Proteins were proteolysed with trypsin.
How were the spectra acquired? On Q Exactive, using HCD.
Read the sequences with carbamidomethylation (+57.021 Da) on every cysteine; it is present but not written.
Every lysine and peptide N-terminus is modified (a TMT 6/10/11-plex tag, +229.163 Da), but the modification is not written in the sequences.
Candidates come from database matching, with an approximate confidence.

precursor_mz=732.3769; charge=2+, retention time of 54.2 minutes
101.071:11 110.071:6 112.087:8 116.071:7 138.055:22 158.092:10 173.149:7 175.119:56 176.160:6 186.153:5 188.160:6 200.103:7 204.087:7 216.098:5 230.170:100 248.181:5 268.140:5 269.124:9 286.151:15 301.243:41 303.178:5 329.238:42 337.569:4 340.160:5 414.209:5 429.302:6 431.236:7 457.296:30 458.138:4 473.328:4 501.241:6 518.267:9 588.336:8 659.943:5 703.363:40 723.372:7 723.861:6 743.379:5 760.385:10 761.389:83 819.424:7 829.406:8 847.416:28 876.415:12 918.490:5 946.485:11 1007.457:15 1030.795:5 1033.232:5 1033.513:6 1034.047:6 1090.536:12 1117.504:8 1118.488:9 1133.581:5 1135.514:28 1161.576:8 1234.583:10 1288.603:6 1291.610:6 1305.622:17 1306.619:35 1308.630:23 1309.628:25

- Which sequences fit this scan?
  VQMDGSVSGAQR
Chance of being right: 99%
Close rivals: none found

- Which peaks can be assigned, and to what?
  101.071 -> imm Q, 112.087 -> imm R-NH3, 158.092 -> y1-NH3, 175.119 -> y1, 200.103 -> int AQ, 216.098 -> int SGA, 230.170 -> intact tag, 286.151 -> y2-NH3, 301.243 -> a1, 303.178 -> y2, 329.238 -> b1, 414.209 -> y4-NH3, 429.302 -> a2, 431.236 -> y4, 457.296 -> b2, 501.241 -> y5-NH3, 518.267 -> y5, 588.336 -> b3, 703.363 -> b4, 723.372 -> precursor-H2O^2, 723.861 -> precursor-NH3^2, 743.379 -> y8-H2O, 760.385 -> b5, 761.389 -> y8, 819.424 -> a6, 829.406 -> b6-H2O, 847.416 -> b6, 876.415 -> y9, 918.490 -> a7, 946.485 -> b7, 1007.457 -> y10, 1033.513 -> b8, 1090.536 -> b9, 1117.504 -> y11-H2O, 1118.488 -> y11-NH3, 1133.581 -> a10, 1135.514 -> y11, 1161.576 -> b10

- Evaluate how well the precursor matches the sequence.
  We calculate m/z 732.3773, so the error is -0.6 ppm.

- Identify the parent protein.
  Liprin-alpha 1 (Ppfia1, B8QI33), residues 1245 to 1256.

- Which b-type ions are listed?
  b1, b2, b3, b4, b5, b6, b7, b8, b9 and b10.

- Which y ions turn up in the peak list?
  y1, y2, y4, y5, y8, y9, y10 and y11.